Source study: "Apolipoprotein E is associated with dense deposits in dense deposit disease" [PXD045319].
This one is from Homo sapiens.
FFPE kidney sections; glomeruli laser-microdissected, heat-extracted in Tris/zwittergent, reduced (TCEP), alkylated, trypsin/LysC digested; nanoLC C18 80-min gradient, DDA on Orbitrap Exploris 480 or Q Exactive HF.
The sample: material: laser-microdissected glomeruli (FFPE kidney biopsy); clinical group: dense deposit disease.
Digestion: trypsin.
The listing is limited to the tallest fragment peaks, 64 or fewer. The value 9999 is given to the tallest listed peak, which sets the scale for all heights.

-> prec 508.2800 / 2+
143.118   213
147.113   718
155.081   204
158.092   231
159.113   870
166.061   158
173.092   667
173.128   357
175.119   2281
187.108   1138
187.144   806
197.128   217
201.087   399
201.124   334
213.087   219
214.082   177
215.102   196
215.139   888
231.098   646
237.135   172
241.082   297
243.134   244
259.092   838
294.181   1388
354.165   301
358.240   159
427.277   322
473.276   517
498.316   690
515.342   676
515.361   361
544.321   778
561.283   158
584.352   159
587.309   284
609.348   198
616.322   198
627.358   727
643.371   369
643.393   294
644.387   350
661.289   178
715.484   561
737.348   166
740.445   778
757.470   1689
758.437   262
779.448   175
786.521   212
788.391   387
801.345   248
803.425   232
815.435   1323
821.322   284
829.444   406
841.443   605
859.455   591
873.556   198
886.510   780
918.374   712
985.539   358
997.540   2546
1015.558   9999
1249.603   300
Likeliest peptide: EELEALRR
Confidence: very high, 99%
Alternative assignments: none close
Mods: none
Precursor mass error: -0.4 ppm
Explained intensity: 49%
Bond coverage: 5 of 7
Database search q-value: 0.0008
Order not fixed by the main ion series: A5-R7
Peak annotations:
143.118   213 = n/a
147.113   718 = n/a
155.081   204 = n/a
158.092   231 = y(1)-17
159.113   870 = n/a
166.061   158 = n/a
173.092   667 = n/a
173.128   357 = n/a
175.119   2281 = y(1)
187.108   1138 = n/a
187.144   806 = n/a
197.128   217 = n/a
201.087   399 = n/a
201.124   334 = n/a
213.087   219 = n/a
214.082   177 = n/a
215.102   196 = n/a
215.139   888 = n/a
231.098   646 = a(2)
237.135   172 = n/a
241.082   297 = b(2)-18
243.134   244 = n/a
259.092   838 = b(2)
294.181   1388 = n/a
354.165   301 = b(3)-18
358.240   159 = n/a
427.277   322 = y(3)-17
473.276   517 = n/a
498.316   690 = y(4)-17
515.342   676 = y(4)
515.361   361 = n/a
544.321   778 = n/a
561.283   158 = n/a
584.352   159 = n/a
587.309   284 = n/a
609.348   198 = n/a
616.322   198 = n/a
627.358   727 = y(5)-17
643.371   369 = n/a
643.393   294 = n/a
644.387   350 = y(5)
661.289   178 = n/a
715.484   561 = n/a
737.348   166 = n/a
740.445   778 = y(6)-17
757.470   1689 = y(6)
758.437   262 = n/a
779.448   175 = n/a
786.521   212 = n/a
788.391   387 = n/a
801.345   248 = n/a
803.425   232 = n/a
815.435   1323 = n/a
821.322   284 = n/a
829.444   406 = n/a
841.443   605 = b(7)
859.455   591 = n/a
873.556   198 = n/a
886.510   780 = y(7)
918.374   712 = n/a
985.539   358 = n/a
997.540   2546 = n/a
1015.558   9999 = parent
1249.603   300 = n/a